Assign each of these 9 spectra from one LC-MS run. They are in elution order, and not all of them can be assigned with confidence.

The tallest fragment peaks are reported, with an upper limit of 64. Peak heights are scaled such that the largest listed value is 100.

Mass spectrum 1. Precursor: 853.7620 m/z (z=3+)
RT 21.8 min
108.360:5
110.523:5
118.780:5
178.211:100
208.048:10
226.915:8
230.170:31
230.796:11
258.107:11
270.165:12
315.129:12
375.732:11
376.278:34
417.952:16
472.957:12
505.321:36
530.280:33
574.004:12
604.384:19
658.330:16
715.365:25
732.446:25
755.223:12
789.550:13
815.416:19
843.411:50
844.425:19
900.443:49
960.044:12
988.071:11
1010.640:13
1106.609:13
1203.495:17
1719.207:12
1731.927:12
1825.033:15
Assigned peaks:
- y_1 +K(+229.16), 376.278
- y_2 +E, 505.321
- y_3 +V, 604.384
- y_5 +GA, 732.446
- b_3 +(+229.16)-GQD, 530.280
- b_4 +Q, 658.330
- b_5 +G, 715.365
- b_6 +Q, 843.411
- b_7 +G, 900.443
- internal-EQG, 315.129
- tag ion, 230.170
Assignment: (+229.16)-GQDQGQGPSQESAAEQGAVEK(+229.16) (90%)
Monoisotopic mass: 2558.2614 Da
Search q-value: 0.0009
Order not shown by the fragments: G1-D3, P8-Q16, G17-A18

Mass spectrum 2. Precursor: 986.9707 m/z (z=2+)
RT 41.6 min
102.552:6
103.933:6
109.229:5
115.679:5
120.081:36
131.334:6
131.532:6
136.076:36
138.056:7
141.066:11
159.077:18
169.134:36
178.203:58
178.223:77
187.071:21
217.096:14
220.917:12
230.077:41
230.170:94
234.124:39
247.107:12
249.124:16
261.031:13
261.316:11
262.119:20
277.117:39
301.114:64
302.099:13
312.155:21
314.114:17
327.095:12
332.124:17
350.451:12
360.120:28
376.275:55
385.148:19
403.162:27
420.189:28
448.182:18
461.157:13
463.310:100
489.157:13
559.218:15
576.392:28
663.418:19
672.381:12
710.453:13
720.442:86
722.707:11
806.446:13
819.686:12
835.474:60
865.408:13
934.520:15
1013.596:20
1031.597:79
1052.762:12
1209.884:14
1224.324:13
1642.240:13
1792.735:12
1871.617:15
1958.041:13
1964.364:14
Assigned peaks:
- y_1 +K(+229.16), 376.275
- y_2 +S, 463.310
- y_3 +I, 576.392
- y_4 +S, 663.418
- y_5 +G, 720.442
- y_6 +D, 835.474
- y_8 +PV, 1031.597
- b_2 +AD, 187.071
- b_3 +N, 301.114
- b_4 +F, 448.182
- b_5-H2O, 559.218
- a_2, 159.077
- a_4, 420.189
- internal-DN, 230.077
- internal-NF-CO, 234.124
- internal-FE-CO, 249.124
- internal-NF, 262.119
- internal-FE, 277.117
- internal-DPV, 312.155
- immonium F, 120.081
- immonium Y, 136.076
- tag ion, 230.170
Assignment: ADNFEYSDPVDGSISK(+229.16) (99%)
Monoisotopic mass: 1971.9265 Da
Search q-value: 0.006
Order not shown by the fragments: A1-D2, E5-D8, P9-V10

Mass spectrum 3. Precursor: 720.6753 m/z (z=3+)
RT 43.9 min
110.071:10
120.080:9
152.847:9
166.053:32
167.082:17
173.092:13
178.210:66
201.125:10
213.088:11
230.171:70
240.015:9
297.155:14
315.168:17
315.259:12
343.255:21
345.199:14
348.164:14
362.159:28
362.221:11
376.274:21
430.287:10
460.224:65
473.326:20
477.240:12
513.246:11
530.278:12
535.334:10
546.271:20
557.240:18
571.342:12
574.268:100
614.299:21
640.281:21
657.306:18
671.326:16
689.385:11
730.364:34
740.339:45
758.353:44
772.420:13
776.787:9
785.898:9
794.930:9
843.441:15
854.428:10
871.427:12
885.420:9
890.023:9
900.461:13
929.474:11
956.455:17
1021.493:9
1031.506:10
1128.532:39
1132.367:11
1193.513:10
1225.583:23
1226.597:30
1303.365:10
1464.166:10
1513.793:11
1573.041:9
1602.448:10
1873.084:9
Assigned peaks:
- y_1 +M(+15.99), 166.053
- b_1 +(+229.16)-D, 345.199
- b_2 +D, 460.224
- b_3 +N, 574.268
- b_4 +P, 671.326
- b_5 +S, 758.353
- y_2-CH4SO, 173.092
- y_10-CH4SO, 1128.532
- y_11-CH4SO, 1225.583
- b_3-NH3, 557.240
- b_5-H2O, 740.339
- a_3, 546.271
- immonium F, 120.080
- tag ion, 230.171
- y_11-CH4SO 13C, 1226.597
Assignment: (+229.16)-DDNPSLPPFERPEAEAM(+15.99) (80%)

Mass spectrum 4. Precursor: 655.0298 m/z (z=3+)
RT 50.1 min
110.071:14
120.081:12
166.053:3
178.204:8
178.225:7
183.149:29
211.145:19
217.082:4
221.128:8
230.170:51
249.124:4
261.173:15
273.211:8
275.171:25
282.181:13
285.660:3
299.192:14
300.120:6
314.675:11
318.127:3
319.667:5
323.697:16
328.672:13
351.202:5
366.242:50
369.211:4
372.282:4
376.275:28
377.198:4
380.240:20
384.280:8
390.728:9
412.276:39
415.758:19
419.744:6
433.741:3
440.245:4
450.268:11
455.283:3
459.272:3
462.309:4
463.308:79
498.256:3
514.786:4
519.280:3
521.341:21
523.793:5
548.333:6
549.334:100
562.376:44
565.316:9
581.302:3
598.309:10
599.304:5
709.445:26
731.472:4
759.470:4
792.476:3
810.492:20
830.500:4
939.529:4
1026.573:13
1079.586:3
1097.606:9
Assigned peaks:
- y_1 +K(+229.16), 376.275
- y_2 +S, 463.308
- y_3 +V, 562.376
- y_4 +F, 709.445
- y_5 +T, 810.492
- y_6 +E, 939.529
- y_7 +S, 1026.573
- y_8 +A, 1097.606
- b_3^2+ +(+229.16)-C(+57.02)LH(+15.99), 328.672
- b_4^2+ +P, 377.198
- b_5^2+ +L, 433.741
- y_5-H2O, 792.476
- y_8-H2O, 1079.586
- b_3-H2O^2+, 319.667
- internal-PLA, 282.181
- internal-SET-H2O, 300.120
- internal-SET, 318.127
- internal-PLAS, 369.211
- internal-PLASE, 498.256
- internal-PLASET, 599.304
- immonium H, 110.071
- immonium F, 120.081
- tag ion, 230.170
Assignment: (+229.16)-C(+57.02)LH(+15.99)PLASETFVSK(+229.16) (50%) / (+229.16)-C(+57.02)LHP(+15.99)LASETFVSK(+229.16) (5%)
The fragments leave the site open.

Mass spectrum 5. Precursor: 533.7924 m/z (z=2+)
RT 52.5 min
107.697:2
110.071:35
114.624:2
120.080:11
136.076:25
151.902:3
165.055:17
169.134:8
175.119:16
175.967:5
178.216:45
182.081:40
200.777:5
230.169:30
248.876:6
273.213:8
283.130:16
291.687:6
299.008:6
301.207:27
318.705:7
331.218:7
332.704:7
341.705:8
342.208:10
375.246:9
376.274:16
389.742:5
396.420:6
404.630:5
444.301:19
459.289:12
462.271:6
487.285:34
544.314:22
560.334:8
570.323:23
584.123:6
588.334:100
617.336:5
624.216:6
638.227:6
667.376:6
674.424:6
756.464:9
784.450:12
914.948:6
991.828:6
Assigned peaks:
- y_1 +Y, 182.081
- y_2 +T, 283.130
- b_1 +(+229.16)-A, 301.207
- b_2 +W, 487.285
- b_3 +T, 588.334
- b_5 +PV, 784.450
- b_3-H2O, 570.323
- b_4-H2O, 667.376
- a_1, 273.213
- a_2, 459.289
- a_3, 560.334
- a_5, 756.464
- immonium Y, 136.076
- tag ion, 230.169
Assignment: (+229.16)-AWTPVTY (95%)
Monoisotopic mass: 1065.5698 Da
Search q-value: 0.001
Order not shown by the fragments: P4-V5

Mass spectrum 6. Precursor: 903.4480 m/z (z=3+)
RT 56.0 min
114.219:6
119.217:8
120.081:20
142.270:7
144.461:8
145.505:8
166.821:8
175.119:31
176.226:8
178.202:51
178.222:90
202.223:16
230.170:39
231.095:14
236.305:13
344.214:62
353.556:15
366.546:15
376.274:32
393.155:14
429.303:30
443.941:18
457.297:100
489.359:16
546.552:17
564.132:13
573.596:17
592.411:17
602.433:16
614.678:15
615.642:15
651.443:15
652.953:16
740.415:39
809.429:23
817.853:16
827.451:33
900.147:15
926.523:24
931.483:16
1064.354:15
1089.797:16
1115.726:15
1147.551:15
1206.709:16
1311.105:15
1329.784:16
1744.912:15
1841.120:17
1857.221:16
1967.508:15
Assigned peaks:
- y_1 +R, 175.119
- y_8, 931.483
- y_10 +TD, 1147.551
- b_1 +(+229.16)-N, 344.214
- b_2 +I, 457.297
- b_5 +PGE, 740.415
- b_6 +S, 827.451
- b_7 +V, 926.523
- b_6-H2O, 809.429
- a_2, 429.303
- immonium F, 120.081
- tag ion, 230.170
Assignment: (+229.16)-NIPGESVTEEQFTDEEGNLITR isolated at M+1 (90%)
Monoisotopic mass: 2706.3187 Da
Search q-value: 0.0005
Order not shown by the fragments: P3-E5, T8-F12, T13-D14, E15-T21

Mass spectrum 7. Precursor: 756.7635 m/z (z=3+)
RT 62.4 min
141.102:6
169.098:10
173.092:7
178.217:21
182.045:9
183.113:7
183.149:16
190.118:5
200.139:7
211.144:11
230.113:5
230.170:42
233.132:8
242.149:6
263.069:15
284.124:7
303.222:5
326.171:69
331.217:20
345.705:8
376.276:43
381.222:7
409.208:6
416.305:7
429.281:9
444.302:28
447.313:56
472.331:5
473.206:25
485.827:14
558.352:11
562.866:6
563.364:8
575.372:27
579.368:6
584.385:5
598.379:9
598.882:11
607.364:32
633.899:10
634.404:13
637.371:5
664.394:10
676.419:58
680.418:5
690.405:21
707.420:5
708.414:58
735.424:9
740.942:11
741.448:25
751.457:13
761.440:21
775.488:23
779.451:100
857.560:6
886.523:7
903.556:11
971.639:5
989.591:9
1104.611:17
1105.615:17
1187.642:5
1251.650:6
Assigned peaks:
- y_1 +K(+229.16), 376.276
- y_2 +A, 447.313
- y_3 +Q, 575.372
- y_4 +T, 676.419
- y_5 +V, 775.488
- b_1 +(+229.16)-T, 331.217
- b_2 +I, 444.302
- b_3 +Y, 607.364
- b_4 +T, 708.414
- b_5 +A, 779.451
- b_7 +PL, 989.591
- b_8 +D, 1104.611
- b_9 +M(+15.99), 1251.650
- y_6-NH3, 886.523
- b_4-H2O, 690.405
- b_5-H2O, 761.440
- a_1, 303.222
- a_2, 416.305
- a_3, 579.368
- a_4, 680.418
- a_5, 751.457
- internal-AP-CO, 141.102
- internal-AP, 169.098
- internal-TA, 173.092
- internal-PL-CO, 183.149
- internal-PL, 211.144
- internal-TQ, 230.113
- internal-IQ, 242.149
- internal-DM(+15.99), 263.069
- internal-PLD, 326.171
- internal-PLDM(+15.99), 473.206
- tag ion, 230.170
- b_8 13C, 1105.615
Assignment: (+229.16)-TIYTAPLDM(+15.99)IQVTQAK(+229.16) isolated at M+1 (99%)
Monoisotopic mass: 2266.2649 Da
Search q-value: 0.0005
Order not shown by the fragments: P6-L7, I10-Q11

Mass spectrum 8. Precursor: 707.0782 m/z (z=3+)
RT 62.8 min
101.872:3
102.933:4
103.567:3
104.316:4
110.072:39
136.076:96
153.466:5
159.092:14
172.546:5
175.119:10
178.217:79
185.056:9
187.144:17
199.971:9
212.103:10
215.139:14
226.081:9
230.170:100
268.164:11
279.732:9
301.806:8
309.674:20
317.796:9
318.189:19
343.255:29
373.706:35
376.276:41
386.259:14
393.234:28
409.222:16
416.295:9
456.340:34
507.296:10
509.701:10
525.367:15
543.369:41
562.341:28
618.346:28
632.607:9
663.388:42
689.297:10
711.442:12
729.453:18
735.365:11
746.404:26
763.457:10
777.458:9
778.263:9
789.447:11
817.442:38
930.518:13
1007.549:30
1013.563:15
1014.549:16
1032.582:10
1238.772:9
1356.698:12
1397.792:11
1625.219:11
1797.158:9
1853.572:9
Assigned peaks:
- y_1 +K(+229.16), 376.276
- y_3 +GE, 562.341
- y_4 +T, 663.388
- b_1 +(+229.16)-Y, 393.234
- b_3 +PQ, 618.346
- b_4 +Q, 746.404
- b_5 +A, 817.442
- b_6 +I, 930.518
- b_7-H2O, 1013.563
- b_7-NH3, 1014.549
- a_5, 789.447
- immonium Y, 136.076
- tag ion, 230.170
Assignment: (+229.16)-YPQQAITIAQITGEK(+229.16) (99%)
Monoisotopic mass: 2118.2090 Da
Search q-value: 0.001
Order not shown by the fragments: P2-Q3, T7-I11, G13-E14

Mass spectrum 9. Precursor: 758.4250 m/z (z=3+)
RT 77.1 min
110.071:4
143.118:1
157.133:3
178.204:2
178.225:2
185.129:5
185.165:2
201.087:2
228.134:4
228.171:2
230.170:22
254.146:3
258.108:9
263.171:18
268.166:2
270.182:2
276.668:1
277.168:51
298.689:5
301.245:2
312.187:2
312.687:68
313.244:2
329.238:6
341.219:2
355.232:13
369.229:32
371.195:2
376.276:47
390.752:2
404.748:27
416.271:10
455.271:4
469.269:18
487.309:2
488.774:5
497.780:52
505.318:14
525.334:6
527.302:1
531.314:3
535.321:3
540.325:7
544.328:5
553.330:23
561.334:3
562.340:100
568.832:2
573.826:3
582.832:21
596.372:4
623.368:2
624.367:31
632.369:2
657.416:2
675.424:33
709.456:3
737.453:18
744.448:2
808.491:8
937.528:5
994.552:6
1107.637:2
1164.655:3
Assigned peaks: none made
Assignment: not identified

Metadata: The sample comes from Mus musculus. Conditions of this sample: run type: fraction series; material: tibialis anterior muscle. Digested with trypsin. Fragmentation was carried out by HCD, with LTQ Orbitrap Elite as the instrument.